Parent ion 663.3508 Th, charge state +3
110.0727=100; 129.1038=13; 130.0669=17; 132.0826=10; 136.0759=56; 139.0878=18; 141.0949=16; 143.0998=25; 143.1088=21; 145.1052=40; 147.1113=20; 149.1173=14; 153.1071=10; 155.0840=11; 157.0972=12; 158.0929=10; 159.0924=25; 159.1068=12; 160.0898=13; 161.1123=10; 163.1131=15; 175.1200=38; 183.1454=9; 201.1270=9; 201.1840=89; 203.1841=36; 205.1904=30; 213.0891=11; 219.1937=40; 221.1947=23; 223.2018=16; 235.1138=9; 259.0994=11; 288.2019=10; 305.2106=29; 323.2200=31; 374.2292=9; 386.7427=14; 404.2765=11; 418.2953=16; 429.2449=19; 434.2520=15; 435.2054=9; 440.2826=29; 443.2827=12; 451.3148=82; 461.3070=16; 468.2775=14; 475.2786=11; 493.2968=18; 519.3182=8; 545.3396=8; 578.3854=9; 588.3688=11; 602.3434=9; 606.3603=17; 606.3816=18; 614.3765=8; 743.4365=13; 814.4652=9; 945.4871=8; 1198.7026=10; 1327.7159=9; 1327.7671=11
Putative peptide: [iTRAQ8plex]-STLHNWMSEFK[iTRAQ8plex] (99%)
Modified residues: an iTRAQ 8-plex tag on the N-terminus and an iTRAQ 8-plex tag on K11
Precursor error: -7.1 ppm
Bonds covered: 7 of 10
Taxon: Felis catus
Residues whose order the peaks leave open: S1-T2, S8-F10
Fragment assignments: 110.07 = imm H | 159.09 = imm W | 429.24 = b5(2+) | 451.31 = y1 | 475.28 = b2-18 | 493.30 = b2 | 578.39 = a3 | 588.37 = b3-18 | 606.38 = b3 | 743.44 = b4 | 814.47 = y4 | 945.49 = y5

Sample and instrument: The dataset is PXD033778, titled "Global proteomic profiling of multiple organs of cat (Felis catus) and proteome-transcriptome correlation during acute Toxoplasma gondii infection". Species: Felis catus. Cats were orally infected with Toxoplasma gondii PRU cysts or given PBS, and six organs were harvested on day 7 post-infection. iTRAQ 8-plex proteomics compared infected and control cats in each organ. The sample: time: 7 days post-infection. For digestion, trypsin was used. Spectra from TripleTOF 5600.